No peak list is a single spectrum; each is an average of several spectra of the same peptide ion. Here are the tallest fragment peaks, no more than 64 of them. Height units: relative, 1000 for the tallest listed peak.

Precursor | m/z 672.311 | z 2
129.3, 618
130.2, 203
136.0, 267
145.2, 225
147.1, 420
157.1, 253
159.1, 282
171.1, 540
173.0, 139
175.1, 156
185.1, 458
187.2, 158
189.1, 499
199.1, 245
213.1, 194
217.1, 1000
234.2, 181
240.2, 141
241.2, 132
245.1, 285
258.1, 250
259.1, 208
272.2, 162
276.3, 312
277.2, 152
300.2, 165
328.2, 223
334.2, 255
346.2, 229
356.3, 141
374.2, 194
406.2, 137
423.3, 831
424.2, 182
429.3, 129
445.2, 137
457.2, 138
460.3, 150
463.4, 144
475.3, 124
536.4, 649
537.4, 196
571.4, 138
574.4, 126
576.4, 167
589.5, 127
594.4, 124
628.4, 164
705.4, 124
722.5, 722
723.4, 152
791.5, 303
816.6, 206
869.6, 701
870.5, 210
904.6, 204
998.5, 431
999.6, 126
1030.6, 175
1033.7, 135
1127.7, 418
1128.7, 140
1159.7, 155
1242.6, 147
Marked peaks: y1 147.1 | y2 276.3 | y3 423.3 | y4 536.4 | y5 722.5 | y6 869.6 | y7 998.5 | y8 1127.7 | y9 1242.6 | b2 217.1 | b3 346.2 | b4 475.3 | y3-NH3 406.2 | y5-NH3 705.4 | b2-H2O 199.1 | b3-H2O 328.2 | b4-H2O 457.2 | a2 189.1 | Imm-W 159.1 | y3 isotope 424.2 | y4 isotope 537.4 | y5 isotope 723.4 | y6 isotope 870.5 | y7 isotope 999.6 | y8 isotope 1128.7
Proposed sequence: TDEEFWLFEK, very high
Elemental formula: C64H86N12O20 | Calculated mass: 1342.6081 Da | Matched intensity: 52% | Bond coverage: 9 of 9 | Order not shown by the fragments: none

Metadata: Species: Zea mays. Dissociation method: HCD. The fragment scans are low resolution (about ±0.5 m/z).